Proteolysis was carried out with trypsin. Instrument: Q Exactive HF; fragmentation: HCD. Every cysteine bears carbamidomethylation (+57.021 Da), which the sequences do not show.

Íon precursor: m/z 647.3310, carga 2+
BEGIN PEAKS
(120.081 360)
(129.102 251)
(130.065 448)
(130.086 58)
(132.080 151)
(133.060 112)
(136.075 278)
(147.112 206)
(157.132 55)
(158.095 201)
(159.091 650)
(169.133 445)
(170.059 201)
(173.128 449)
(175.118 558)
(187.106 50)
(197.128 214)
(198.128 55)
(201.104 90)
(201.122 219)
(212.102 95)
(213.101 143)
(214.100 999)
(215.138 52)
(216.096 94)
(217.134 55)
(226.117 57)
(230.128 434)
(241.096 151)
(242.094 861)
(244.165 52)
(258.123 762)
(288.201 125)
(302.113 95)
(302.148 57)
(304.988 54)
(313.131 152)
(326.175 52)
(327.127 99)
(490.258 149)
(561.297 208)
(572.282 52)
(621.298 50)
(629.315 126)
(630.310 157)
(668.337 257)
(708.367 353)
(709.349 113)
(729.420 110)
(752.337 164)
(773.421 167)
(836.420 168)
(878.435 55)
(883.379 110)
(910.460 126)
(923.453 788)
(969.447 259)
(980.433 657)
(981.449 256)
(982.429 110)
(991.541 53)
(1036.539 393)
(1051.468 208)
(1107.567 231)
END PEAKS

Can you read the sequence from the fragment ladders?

The precursor at m/z 647.3310, charge 2+, has a neutral mass of 1292.647 Da.

y series, read from the C-terminus, starting from water plus a proton (19.018):
y1 175.118: +156.100 = R
y? 490.258: +315.140 = a gap that fits E + W (order open)
y? 561.297: +71.039 = A
y? 708.367: +147.070 = F
y? 836.420: +128.053 = Q
y? 923.453: +87.033 = S
y? 1036.539: +113.086 = L/I
y? 1107.567: +71.028 = A
Taking the last y ion from MH+ leaves 186.09 = W

The steps fix WALSQFA[gap 315.140]R, where a mass stands for residues that they leave open. L stands for leucine or isoleucine, which have the same mass.

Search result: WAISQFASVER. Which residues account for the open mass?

315.140: SVE, 315.143 by calculation
The peptide's calculated mass is 1292.651 Da.

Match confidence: confident, 99%
Peak assignments:
120.081: imm(F)
159.091: imm(W)
175.118: y1
230.128: a2
258.123: b2
490.258: y4
561.297: y5
708.367: y6
836.420: y7
923.453: y8
1036.539: y9
1107.567: y10